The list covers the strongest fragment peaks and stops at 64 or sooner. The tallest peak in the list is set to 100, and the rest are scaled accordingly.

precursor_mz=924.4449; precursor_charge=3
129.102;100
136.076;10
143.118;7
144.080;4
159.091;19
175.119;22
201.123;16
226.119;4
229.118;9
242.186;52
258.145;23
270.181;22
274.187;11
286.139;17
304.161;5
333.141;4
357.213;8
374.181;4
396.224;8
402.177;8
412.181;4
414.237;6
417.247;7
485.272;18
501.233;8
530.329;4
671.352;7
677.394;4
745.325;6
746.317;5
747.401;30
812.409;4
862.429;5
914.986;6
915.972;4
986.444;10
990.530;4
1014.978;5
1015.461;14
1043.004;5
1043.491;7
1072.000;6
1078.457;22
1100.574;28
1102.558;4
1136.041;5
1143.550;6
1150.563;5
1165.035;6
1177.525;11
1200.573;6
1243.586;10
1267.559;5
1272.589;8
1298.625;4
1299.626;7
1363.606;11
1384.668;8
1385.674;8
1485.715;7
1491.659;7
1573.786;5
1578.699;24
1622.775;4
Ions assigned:
175.119 → y(1) +R
304.161 → y(2) +E
417.247 → y(3) +L
530.329 → y(4) +I
677.394 → y(5) +F
990.530 → y(8) +GQQ
1150.563 → y(9) +C(+57.02)
1384.668 → y(11) +SF
1485.715 → y(12) +T
1622.775 → y(13) +H
986.444 → y(16) 2+ +GYE
1043.004 → y(17) 2+ +I
1136.041 → y(18) 2+ +W
1243.586 → y(21) 2+ +SGA
286.139 → b(2) +(+57.02)-VE
501.233 → b(5) +SGA
412.181 → b(4)-H2O
129.102 → a(1)
258.145 → a(2)
402.177 → SGAW internal
136.076 → imm. Y
159.091 → imm. W
1385.674 → y(11) M+1
Call: (+57.02)-VESGAWIGYEHTSFC(+57.02)GQQFILER
Reliability: 60%
Competing matches: VE(+57.02)SGAWIGYEHTSFC(+57.02)GQQFILER, 15%
These differ only in where the modification sits.
Measured neutral mass: 2770.313 Da

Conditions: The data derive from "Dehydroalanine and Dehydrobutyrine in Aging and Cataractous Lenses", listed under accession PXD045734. organism=Homo sapiens. Protein cleavage by trypsin. The spectra come from Q Exactive, and fragmentation was by HCD.